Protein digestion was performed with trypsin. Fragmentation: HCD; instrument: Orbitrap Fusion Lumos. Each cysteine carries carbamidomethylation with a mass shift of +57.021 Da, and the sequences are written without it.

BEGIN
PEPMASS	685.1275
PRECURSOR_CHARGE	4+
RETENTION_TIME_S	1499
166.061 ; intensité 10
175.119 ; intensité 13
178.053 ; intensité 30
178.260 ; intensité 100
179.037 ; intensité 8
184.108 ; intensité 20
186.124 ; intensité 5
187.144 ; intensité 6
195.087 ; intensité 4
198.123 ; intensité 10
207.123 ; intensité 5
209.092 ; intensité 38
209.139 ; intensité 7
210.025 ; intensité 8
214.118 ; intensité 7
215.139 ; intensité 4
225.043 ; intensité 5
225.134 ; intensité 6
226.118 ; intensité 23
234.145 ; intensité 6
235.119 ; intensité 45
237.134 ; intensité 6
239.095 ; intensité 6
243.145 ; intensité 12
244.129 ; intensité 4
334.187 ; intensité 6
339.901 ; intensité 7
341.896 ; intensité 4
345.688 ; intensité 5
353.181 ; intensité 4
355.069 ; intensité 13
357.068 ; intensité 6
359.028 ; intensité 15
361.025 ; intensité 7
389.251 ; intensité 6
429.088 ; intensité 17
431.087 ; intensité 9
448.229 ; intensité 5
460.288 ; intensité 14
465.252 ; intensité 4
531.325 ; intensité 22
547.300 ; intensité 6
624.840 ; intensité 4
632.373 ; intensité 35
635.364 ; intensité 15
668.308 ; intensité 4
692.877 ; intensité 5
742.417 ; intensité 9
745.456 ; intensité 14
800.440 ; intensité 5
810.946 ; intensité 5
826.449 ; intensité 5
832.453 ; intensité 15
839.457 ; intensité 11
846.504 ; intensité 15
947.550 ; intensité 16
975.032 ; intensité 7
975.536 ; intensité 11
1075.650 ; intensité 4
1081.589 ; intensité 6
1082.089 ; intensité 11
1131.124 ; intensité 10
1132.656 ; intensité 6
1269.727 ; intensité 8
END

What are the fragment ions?
y1+ +R = 175.119, y3+ +LT = 389.251, y4+ +A = 460.288, y5+ +A = 531.325, y6+ +T = 632.373, y7+ +L = 745.456, y8+ +T = 846.504, y9+ +T = 947.550, y10+ +K = 1075.650, y12+ +HG = 1269.727, y12++ = 635.364, y13++ +D = 692.877, y14++ +V = 742.417, y15++ +H = 810.946, y16++ +G = 839.457, y19++ +GTI = 975.032, y21++ +NV = 1081.589, y22++ +V = 1131.124, y24+++ +PH = 832.453, b2+ +NK = 243.145, b6++ = 345.688, y3-H2O++ = 186.124, b2-H2O+ = 225.134, b2-NH3+ = 226.118, b9-H2O++ = 465.252, internal TAA = 244.129, internal PHV = 334.187, internal PHVN = 448.229, internal PHVNV = 547.300, y19++ isotope = 975.536, y21++ isotope = 1082.089

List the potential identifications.
NKPHVNVGTIGHVDHGKTTLTAALTR, secure

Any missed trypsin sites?
1 left uncut: after K17.